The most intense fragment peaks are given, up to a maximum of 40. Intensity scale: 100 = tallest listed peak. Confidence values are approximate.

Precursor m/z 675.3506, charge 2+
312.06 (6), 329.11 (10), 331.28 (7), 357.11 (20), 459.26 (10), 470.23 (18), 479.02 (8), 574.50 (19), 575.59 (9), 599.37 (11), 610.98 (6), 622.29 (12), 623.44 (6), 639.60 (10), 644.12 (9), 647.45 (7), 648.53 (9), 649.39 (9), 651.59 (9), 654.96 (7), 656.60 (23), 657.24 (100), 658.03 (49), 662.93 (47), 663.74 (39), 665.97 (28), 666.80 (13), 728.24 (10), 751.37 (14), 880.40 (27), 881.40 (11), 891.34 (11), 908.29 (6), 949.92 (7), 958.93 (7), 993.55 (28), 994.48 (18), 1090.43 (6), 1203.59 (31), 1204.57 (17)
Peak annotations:
- 329.11: a3
- 331.28: y3
- 357.11: b3
- 459.26: y4
- 470.23: b4
- 599.37: b5
- 610.98: y10++
- 622.29: y5
- 623.44: y5 isotope
- 728.24: b6
- 751.37: y6
- 880.40: y7
- 881.40: y7 isotope
- 891.34: b7
- 993.55: y8
- 994.48: y8 isotope
- 1090.43: b9
- 1203.59: b10
- 1204.57: b10 isotope
Likeliest peptide: [Acetyl]-SNILEEYQALK
Certainty: secure, 99%
Alternative assignments: none found
PTMs: acetylation on the N-terminus; Elemental formula: C60H96N14O21; Explained intensity: 39%; Bonds covered: 9 of 10; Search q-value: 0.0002; Protein: Chromatin modification-related protein MEAF6 (CHLRE_06g291200v5, A8J2I9); Position in protein: 2-12; Taxon: Chlamydomonas reinhardtii; Neutral mass: 1348.687 Da

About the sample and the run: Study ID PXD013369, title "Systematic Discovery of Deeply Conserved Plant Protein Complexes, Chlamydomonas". Source organism: Chlamydomonas reinhardtii. Experimental condition: run type: fraction series; strain: UTEX 2337 (cell wall-less); material: whole cells; extract: nuclear extract (CelLytic PN kit); method: size exclusion fractionation (BioSep-SEC-s4000), Orbitrap Fusion; fraction: 14. The proteins were cleaved with trypsin. Fragments were measured at unit resolution, so match them within 0.5 m/z.